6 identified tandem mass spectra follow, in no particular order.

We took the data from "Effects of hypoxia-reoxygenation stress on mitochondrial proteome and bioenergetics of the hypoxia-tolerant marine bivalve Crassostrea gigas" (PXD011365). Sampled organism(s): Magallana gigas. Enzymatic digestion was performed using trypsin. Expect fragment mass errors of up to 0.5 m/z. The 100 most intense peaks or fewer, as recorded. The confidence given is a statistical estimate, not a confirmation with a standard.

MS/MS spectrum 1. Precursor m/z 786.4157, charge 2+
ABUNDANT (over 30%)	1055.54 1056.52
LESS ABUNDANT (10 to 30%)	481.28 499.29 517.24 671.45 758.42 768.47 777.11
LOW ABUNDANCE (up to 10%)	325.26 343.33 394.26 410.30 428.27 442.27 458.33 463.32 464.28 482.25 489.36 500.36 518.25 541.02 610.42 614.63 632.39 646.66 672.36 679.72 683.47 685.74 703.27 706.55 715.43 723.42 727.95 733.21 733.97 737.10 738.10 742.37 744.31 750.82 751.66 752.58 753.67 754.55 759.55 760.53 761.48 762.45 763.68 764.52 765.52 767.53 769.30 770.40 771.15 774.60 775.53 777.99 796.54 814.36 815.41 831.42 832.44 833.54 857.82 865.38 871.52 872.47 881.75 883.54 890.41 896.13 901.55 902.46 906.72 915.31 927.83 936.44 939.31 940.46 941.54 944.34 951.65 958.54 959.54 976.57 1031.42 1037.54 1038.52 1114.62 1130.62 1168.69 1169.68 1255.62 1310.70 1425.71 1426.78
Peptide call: AASSSLPSLSPAQLDK (99%)
Modified residues: none
Monoisotopic mass: 1570.8203 Da
Precursor mass error: -2.2 ppm
Precursor neutral mass: 1570.817 Da
Peak annotations:
mz,ion
1055.54,y10
1056.52,y10+i
758.42,y7
777.11,parent-H2O(2+)
671.45,y6
499.29,b6-H2O
517.24,b6
759.55,y7+i
715.43,y14(2+)
901.55,b10
883.54,b10-H2O
1168.69,y11
796.54,b9-H2O
814.36,b9
672.36,y6+i
958.54,y9
959.54,y9+i
1037.54,y10-H2O
941.54,y9-NH3
940.46,y9-H2O
489.36,a6
1310.70,b14
1425.71,b15
815.41,b9+i
500.36,b6-H2O+i
518.25,b6+i
1426.78,b15+i

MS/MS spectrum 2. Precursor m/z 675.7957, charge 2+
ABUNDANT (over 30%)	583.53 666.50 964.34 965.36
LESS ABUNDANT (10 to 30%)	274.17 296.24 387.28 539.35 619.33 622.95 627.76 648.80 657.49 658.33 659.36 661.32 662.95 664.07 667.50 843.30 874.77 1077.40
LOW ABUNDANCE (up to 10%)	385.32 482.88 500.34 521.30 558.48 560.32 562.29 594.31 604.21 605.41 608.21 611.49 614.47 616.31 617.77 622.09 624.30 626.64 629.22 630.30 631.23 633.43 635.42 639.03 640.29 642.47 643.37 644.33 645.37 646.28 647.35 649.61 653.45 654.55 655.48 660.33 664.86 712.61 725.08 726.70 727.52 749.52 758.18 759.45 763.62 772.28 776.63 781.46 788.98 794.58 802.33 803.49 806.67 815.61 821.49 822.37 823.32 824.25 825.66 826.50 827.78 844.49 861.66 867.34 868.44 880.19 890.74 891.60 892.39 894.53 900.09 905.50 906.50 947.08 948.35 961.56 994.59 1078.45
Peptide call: LC(cam)LPC(cam)ADNEMK (99%)
Modified residues: carbamidomethylation on C2 and carbamidomethylation on C5
Monoisotopic mass: 1349.5778 Da
Precursor mass error: -0.7 ppm
Precursor neutral mass: 1349.577 Da
Peak annotations:
mz,ion
964.34,y8
666.50,parent-H2O(2+)
965.36,y8+i
539.35,y9(2+)
1077.40,y9
387.28,b3
274.17,b2
619.33,y10(2+) or y5-NH3
1078.45,y9+i
644.33,b5
521.30,y4
867.34,y7

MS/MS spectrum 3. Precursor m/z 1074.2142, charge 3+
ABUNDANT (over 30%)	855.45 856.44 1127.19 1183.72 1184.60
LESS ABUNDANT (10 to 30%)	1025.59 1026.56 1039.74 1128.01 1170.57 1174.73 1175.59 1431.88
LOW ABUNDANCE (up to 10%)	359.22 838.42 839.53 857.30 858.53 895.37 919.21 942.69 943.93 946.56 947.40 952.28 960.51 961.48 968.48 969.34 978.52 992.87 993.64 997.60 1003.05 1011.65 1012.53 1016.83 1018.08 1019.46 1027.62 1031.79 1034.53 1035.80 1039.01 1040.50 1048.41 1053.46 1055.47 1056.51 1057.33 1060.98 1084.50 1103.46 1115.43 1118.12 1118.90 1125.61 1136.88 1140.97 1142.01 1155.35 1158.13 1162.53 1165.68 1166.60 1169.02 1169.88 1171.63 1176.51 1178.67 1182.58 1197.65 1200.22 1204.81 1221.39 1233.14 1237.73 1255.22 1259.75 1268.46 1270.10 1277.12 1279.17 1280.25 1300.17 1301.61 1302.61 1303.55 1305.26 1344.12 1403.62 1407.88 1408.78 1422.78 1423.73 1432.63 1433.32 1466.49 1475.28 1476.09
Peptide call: LHLGILGPLTSNTGAVEDMMSDIPASQISPR (90%)
Modified residues: none
Monoisotopic mass: 3219.6268 Da
Precursor mass error: -1.9 ppm
From protein: Receptor ligand binding region domain-containing protein (A0A8W8KBL8)
Precursor neutral mass: 3219.621 Da
Peak annotations:
mz,ion
855.45,y8
1183.72,b23(2+)
1127.19,b22(2+)
856.44,y8+i
1174.73,b23-H2O(2+)
1170.57,y11
1431.88,b28(2+)
1475.28,b29(2+)
968.48,y9
960.51,b19(2+)
1171.63,y11+i
1003.05,y19(2+)
997.60,b10-H2O
1301.61,y12
1302.61,y12+i
359.22,y3
969.34,y9+i
1344.12,y26(2+)

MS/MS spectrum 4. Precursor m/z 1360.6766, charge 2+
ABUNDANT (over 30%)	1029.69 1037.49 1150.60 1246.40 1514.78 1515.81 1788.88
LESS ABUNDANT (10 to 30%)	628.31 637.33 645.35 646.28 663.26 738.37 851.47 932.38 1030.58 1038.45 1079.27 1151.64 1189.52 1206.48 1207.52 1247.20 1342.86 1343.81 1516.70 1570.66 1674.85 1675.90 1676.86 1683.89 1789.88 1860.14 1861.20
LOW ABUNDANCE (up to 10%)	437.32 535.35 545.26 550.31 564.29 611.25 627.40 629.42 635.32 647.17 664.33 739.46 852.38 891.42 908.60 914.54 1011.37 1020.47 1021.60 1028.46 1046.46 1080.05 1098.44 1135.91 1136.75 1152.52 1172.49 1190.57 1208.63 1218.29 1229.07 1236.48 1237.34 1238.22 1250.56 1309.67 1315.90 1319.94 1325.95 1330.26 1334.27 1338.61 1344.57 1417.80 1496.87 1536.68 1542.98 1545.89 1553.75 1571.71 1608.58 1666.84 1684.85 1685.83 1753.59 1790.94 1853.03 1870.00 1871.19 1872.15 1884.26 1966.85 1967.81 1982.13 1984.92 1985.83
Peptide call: TQGYNVPTANC(cam)PGPILWLTSLFDR (99%)
Modified residues: carbamidomethylation on C11
Monoisotopic mass: 2719.3428 Da
Precursor mass error: -1.5 ppm
Precursor neutral mass: 2719.339 Da
Peak annotations:
mz,ion
1514.78,y13
1029.69,y18(2+)
1515.81,y13+i
1037.49,y8
1246.40,y22(2+)
1150.60,y9
1788.88,y15
1789.88,y15+i
1675.90,y14+i
851.47,y7
1674.85,y14
663.26,b6
1206.48,b11
646.28,b6-NH3
1038.45,y8+i
1151.64,y9+i
645.35,b6-H2O
738.37,y6
1189.52,b11-NH3
1207.52,b11+i
637.33,y5
1079.27,y19(2+)
1683.89,b16
932.38,b9
1570.66,b15
1870.00,b17
1571.71,b15+i
1553.75,b15-NH3
664.33,b6+i
1684.85,b16+i
647.17,b6-NH3+i
852.38,y7+i
739.46,y6+i
1046.46,b10
1871.19,b17+i
1666.84,b16-NH3
914.54,b9-H2O
1190.57,b11-NH3+i
564.29,b5
437.32,y3
635.32,a6
1417.80,y12
1028.46,b10-H2O
1496.87,y13-H2O
550.31,y4

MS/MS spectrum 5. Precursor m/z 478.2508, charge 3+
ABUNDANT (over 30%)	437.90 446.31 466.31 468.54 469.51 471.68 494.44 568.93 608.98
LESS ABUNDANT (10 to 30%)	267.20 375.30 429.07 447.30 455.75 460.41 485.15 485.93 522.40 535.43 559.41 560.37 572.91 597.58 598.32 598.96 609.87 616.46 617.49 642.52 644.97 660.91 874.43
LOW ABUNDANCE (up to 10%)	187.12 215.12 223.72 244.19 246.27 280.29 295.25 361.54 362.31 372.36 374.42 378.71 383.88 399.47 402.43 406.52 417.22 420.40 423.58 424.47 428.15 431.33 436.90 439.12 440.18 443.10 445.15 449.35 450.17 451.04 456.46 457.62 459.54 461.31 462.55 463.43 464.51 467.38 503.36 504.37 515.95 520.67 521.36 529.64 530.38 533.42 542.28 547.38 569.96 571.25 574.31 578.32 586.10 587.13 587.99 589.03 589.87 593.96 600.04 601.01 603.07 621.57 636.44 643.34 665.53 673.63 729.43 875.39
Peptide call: SGGSTIKNEIAEAR (99%)
Modified residues: none
Monoisotopic mass: 1431.7318 Da
Precursor mass error: -0.8 ppm
Precursor neutral mass: 1431.731 Da
Peak annotations:
mz,ion
446.31,y4
494.44,b10(2+)
437.90,b9(2+)
644.97,y12(2+)
559.41,y5
572.91,y10(2+)
447.30,y4+i
874.43,b9
375.30,y3
522.40,y9(2+)
560.37,y5+i
616.46,y11(2+)
246.27,y2
875.39,b9+i
503.36,b6

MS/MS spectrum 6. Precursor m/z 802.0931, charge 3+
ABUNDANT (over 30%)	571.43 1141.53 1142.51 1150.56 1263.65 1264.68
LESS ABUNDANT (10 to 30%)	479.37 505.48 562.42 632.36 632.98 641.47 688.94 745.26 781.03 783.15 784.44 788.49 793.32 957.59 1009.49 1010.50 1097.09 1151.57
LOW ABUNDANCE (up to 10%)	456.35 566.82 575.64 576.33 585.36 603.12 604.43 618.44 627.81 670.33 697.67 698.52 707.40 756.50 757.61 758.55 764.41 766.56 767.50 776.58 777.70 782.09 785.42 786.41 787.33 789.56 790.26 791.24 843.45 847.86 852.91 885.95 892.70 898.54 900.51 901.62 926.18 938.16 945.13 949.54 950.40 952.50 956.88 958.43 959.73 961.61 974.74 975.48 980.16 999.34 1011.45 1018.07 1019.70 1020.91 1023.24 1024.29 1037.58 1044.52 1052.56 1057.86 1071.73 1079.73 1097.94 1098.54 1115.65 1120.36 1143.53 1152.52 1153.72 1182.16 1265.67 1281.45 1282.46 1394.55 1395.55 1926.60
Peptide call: LWGVGPTTPAGLIPSPELQEWR (99%)
Modified residues: none
Monoisotopic mass: 2403.2587 Da
Precursor mass error: -0.5 ppm
Precursor neutral mass: 2403.257 Da
Peak annotations:
mz,ion
1141.53,y9
571.43,y9(2+)
1263.65,b13
1142.51,y9+i
1264.68,b13+i
1150.56,b12
632.36,b13(2+)
784.44,a8
957.59,y7
1151.57,b12+i
479.37,y7(2+)
974.74,y18(2+)
575.64,b12(2+)
958.43,y7+i
1044.52,y8
1115.65,b21(2+)
1037.58,b11
618.44,y4
456.35,b4